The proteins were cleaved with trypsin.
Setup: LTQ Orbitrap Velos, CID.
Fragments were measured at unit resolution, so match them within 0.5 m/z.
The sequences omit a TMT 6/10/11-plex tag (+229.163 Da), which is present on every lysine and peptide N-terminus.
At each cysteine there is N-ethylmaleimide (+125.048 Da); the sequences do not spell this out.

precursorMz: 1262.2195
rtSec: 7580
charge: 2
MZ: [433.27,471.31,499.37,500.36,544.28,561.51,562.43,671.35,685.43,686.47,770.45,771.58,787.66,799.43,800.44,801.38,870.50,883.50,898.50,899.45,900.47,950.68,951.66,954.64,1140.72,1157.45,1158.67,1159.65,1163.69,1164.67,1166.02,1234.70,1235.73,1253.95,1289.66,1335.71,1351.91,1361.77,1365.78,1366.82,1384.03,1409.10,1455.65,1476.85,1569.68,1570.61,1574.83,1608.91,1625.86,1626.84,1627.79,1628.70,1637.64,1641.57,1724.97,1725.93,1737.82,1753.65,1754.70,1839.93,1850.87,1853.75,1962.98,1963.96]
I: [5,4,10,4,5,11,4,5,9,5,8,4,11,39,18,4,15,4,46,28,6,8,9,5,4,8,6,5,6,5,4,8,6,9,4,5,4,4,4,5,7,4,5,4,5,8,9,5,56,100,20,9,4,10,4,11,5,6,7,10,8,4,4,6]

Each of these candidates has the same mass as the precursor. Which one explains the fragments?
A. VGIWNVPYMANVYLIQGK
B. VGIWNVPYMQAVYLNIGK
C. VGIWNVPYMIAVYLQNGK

A, peptide VGIWNVPYMANVYLIQGK.

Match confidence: secure
Marked peaks:
1625.86  y12
898.50  b6
799.43  b5
899.45  b6 13C
800.44  b5 13C
870.50  a6
787.66  y5
561.51  y3
499.37  b3
685.43  b4
770.45  y5-NH3
950.68  y6
1234.70  y9
1163.69  y8
1235.73  y9 13C
1158.67  b8
1963.96  b15 13C
1608.91  y12-NH3
433.27  y2
1164.67  y8 13C
544.28  y3-NH3
1159.65  b8 13C
1724.97  y13
1962.98  b15
1365.78  y10
1289.66  b9
562.43  y3 13C
471.31  a3
1140.72  b8-H2O
500.36  b3 13C